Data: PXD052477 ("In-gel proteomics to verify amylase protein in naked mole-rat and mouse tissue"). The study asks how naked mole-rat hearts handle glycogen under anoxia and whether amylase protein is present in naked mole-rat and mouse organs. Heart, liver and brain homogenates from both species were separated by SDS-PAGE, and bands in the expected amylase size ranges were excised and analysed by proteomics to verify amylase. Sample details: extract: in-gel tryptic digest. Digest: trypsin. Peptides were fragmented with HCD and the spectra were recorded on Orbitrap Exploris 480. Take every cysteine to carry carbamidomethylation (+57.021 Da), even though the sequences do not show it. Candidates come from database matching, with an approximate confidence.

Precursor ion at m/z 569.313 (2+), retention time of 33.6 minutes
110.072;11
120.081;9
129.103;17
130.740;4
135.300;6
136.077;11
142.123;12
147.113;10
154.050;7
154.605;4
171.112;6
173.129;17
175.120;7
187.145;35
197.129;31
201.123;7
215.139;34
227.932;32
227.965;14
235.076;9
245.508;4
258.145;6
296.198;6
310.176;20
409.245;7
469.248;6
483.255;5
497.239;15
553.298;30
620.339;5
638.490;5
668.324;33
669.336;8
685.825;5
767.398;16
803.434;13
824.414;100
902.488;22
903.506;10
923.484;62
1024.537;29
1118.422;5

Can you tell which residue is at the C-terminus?
K, lysine.

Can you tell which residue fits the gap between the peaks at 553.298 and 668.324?
The distance between the peaks is 115.026, which fits the residue mass of aspartate (D), 115.027.

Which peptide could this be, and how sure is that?
ITVGVDGSVYK, probability 0.99

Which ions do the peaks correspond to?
{"y8": 824.414, "y9": 923.484, "a2": 187.145, "b2": 215.139, "y6": 668.324, "b2-H2O": 197.129, "y5": 553.298, "y10": 1024.537, "y2": 310.176, "y1-H2O": 129.103, "int TV-CO": 173.129, "y7": 767.398, "imm. Y": 136.077, "y1": 147.113, "int TV": 201.123, "y3": 409.245, "b3-H2O": 296.198, "int TVG": 258.145}